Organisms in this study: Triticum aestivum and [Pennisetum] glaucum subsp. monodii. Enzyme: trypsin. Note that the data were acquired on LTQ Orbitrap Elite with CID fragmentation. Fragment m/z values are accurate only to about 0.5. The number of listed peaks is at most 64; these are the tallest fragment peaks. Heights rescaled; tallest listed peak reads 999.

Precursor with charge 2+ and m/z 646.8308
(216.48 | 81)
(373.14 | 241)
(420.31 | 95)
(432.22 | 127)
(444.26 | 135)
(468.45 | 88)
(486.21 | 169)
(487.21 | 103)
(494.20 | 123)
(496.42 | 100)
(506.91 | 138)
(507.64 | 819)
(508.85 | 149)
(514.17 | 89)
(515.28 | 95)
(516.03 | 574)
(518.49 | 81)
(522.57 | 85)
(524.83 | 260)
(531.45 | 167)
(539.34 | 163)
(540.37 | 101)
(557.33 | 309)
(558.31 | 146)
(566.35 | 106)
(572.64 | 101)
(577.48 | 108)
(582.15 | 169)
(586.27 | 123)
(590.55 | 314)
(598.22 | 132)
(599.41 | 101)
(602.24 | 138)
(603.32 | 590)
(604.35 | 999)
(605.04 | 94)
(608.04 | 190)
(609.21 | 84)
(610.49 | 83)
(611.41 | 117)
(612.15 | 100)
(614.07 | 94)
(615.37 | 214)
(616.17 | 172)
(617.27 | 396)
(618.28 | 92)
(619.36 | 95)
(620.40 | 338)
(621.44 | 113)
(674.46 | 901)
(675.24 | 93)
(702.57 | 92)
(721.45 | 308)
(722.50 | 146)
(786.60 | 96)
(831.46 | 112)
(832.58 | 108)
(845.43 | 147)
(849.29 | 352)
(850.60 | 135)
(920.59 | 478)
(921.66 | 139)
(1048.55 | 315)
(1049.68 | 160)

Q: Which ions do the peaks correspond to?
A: y4 = 420.31, y6 = 620.40, y7 = 721.45, y8 = 849.29, y9 = 920.59, y10 = 1048.55, y10++ = 524.83, y11++ = 590.55, b3 = 373.14, b4 = 444.26, b7 = 786.60, y8-H2O = 831.46, y6 isotope = 621.44, y7 isotope = 722.50, y9 isotope = 921.66, y10 isotope = 1049.68

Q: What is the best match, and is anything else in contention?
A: IMQAQTLSDASK
Estimated probability: 99%

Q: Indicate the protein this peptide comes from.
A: Endoplasmin homolog (LOC123165837, A0A3B6TYS2, Triticum aestivum), residues 713 to 724; number of other genes with the same peptide: 2.

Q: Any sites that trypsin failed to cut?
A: No, none.